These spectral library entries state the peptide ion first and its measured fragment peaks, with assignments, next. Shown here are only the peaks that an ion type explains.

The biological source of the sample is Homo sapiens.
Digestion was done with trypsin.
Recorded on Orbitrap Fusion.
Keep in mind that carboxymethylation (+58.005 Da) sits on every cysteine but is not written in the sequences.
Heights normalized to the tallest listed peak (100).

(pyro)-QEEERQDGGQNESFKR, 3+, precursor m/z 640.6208
1) 780.405 100 <y6+>
2) 635.287 88 <parent-NH3+++ isotope>
3) 537.318 75 <y4+>
4) 898.361 59 <b7+>
5) 175.119 48 <y1+>
6) 634.957 46 <parent-NH3+++>
7) 241.083 45 <b2+>
8) 511.759 36 <y9++>
9) 1013.408 34 <b9+ isotope>
10) 1012.400 34 <b9+>
11) 655.269 31 <b5+>
12) 269.164 27 <y4++>
13) 450.288 25 <y3+>
14) 763.380 25 <y6-NH3+>
15) 1140.473 24 <b10+>
16) 120.081 13 <F immonium>
Match confidence: 99%